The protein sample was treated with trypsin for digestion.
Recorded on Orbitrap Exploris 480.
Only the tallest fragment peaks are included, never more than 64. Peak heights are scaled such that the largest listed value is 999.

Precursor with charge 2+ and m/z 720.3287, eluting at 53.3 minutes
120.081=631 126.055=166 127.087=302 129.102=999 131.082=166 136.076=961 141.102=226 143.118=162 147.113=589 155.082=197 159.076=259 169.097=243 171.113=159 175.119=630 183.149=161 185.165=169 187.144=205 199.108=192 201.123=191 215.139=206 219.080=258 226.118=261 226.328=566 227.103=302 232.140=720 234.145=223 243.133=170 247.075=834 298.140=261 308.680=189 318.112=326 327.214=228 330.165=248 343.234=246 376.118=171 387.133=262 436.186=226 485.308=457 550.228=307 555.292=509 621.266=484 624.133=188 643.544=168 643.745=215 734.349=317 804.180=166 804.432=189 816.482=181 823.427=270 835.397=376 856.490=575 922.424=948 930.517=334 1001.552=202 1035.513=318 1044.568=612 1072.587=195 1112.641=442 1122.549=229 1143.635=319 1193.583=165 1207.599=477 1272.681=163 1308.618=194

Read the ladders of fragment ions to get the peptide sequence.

Precursor (2+) at m/z 720.3287: neutral mass 1438.643 Da.

The y ladder begins at 19.018 (water plus a proton) and is read from the C-terminus:
y1 147.113: +128.095 = K
y3 436.186: +289.073 = a gap that fits C(+57.02) + E (order open)
y4 550.228: +114.042 = N
y5 621.266: +71.038 = A
y6 734.349: +113.083 = L/I
y7 835.397: +101.048 = T
y8 922.424: +87.027 = S
y9 1035.513: +113.089 = L/I
y10 1122.549: +87.036 = S
y11 1193.583: +71.034 = A
y12 1308.618: +115.035 = D
Last y ion to whole peptide (MH+): 131.03 = M

The b ladder begins at 1.007 (a proton) and is read from the N-terminus:
b2 247.075: +246.068 = a gap that fits D + M (order open)
b3 318.112: +71.037 = A

Result: MDASLSTLAN(289.073 Da)K, incomplete where a mass is shown. Any L could be I.

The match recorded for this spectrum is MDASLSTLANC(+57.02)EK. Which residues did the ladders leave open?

289.073 Da is C(+57.02)E, whose residues add up to 289.073.
Total: 1438.643 Da calculated, 1438.643 Da from the precursor.

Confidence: 99%
Identified fragments:
147.113 y1
436.186 y3
550.228 y4
621.266 y5
734.349 y6
835.397 y7
922.424 y8
1035.513 y9
1122.549 y10
1193.583 y11
1308.618 y12
247.075 b2
318.112 b3
129.102 y1-H2O
387.133 b4-H2O
219.080 a2